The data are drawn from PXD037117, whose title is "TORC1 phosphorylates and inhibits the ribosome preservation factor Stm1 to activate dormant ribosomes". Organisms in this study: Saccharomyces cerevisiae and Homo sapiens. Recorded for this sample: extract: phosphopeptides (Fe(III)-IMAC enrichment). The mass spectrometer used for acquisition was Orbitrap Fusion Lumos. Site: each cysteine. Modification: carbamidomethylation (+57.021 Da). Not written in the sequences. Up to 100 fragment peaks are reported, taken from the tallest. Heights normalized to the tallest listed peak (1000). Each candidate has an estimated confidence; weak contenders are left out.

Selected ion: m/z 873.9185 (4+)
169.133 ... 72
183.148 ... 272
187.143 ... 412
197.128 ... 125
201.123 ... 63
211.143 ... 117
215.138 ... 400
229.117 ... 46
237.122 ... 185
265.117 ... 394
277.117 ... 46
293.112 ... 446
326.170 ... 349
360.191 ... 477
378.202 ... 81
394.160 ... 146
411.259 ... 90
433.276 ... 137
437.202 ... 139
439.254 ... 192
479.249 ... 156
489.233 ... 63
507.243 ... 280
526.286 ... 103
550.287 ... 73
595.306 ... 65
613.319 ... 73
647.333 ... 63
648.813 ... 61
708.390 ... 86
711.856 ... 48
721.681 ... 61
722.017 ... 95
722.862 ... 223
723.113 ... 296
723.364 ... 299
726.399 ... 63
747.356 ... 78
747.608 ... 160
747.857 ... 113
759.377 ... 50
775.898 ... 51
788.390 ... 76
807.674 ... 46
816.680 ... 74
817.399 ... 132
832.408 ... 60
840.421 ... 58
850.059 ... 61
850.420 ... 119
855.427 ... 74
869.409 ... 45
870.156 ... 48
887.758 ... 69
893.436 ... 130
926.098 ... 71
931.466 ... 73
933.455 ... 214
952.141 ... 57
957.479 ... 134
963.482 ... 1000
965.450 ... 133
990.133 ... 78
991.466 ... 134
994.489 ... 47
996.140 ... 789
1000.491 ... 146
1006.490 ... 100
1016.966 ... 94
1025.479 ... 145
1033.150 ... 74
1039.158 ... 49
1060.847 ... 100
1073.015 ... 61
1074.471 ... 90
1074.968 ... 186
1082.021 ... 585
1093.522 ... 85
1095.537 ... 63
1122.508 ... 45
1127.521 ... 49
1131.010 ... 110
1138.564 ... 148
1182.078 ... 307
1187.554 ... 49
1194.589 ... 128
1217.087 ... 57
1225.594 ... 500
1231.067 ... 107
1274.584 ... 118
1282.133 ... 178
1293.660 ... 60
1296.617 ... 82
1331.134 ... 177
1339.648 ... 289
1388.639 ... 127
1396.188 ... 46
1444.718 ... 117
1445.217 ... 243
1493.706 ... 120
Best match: LTYEPIDLSSILS(+79.97)DGEEKEVTKDTSNDSAKK 0.99
Mods: phosphorylation on S13; Elemental formula: C145H239N36O61P; Monoisotopic mass: 3491.6444 Da; Backbone bonds with an ion: 19 of 30; Residues the ladder does not order: L1-T2, P5-I6, S13-D14, G15-E16, T21-K22, T24-D27, S28-K31
Matched peaks:
183.148  int PI-CO
187.143  a2+
197.128  b2-H2O+
201.123  int LS
211.143  int PI
215.138  b2+
229.117  int ID
237.122  int TY-CO
265.117  int TY
293.112  int YE
326.170  int PID
360.191  b3-H2O+
378.202  b3+
394.160  int TYE
433.276  y4+
439.254  int PIDL
479.249  a4+
489.233  b4-H2O+
507.243  b4+
526.286  int PIDLS
613.319  int PIDLSS
647.333  y12++
711.856  y13++
775.898  y14++
832.408  b7+
840.421  y15++
850.059  y23+++
850.420  y8+
869.409  p-H2O++++
887.758  y24+++
926.098  y25+++
933.455  y17++
965.450  y9+
996.140  y27+++
1025.479  y19-H3PO4++
1039.158  y28+++
1074.471  y19++
1074.968  y19++ M+1
1082.021  y20-H3PO4++
1122.508  y20-NH3++
1131.010  y20++
1138.564  y21-H3PO4++
1182.078  y22-H3PO4++
1187.554  y21++
1194.589  y11+
1225.594  y23-H3PO4++
1231.067  y22++
1274.584  y23++
1282.133  y24-H3PO4++
1293.660  y12+
1331.134  y24++
1339.648  y25-H3PO4++
1388.639  y25++
1396.188  y26-H3PO4++
1444.718  y27-H3PO4++
1445.217  y27-H3PO4++ M+1
1493.706  y27++